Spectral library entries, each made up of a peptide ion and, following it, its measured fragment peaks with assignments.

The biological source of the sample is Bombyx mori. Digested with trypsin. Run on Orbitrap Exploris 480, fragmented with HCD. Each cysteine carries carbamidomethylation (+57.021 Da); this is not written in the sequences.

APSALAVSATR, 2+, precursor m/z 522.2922
	110.071:28
	120.081:27
	128.107:7
	129.102:30
	130.087:14
	136.076:42
	141.103:46 (a2)
	143.118:16
	144.065:8
	147.113:22
	157.097:12
	157.133:7
	158.093:6 (y1-NH3)
	167.081:9
	169.097:31 (b2)
	169.134:7
	171.114:6
	175.119:41 (y1)
	185.093:18
	185.129:8
	189.087:18
	197.129:7
	199.072:19
	199.181:14
	200.139:6
	201.124:6
	204.135:9
	217.082:23
	217.135:9
	228.135:6 (a3)
	232.141:11
	238.119:24 (b3-H2O)
	256.129:28 (b3)
	284.162:8
	289.163:16
	309.156:10 (b4-H2O)
	312.156:43
	327.167:15 (b4)
	330.170:13
	341.219:7
	369.215:10 (internal PSAL)
	407.205:7
	412.258:9 (a5)
	434.237:24 (y4)
	440.251:9 (b5)
	486.780:10 (y10++)
	487.289:9
	498.231:7
	515.259:31
	533.305:36 (y5)
	567.256:7
	602.290:100
	604.343:74 (y6)
	629.373:7
	643.322:8
	670.389:9
	715.376:63
	717.427:44 (y7)
	740.370:6
	744.409:11
	745.404:15
	788.463:33 (y8)
	828.461:17
	875.497:82 (y9)
Match probability: 90%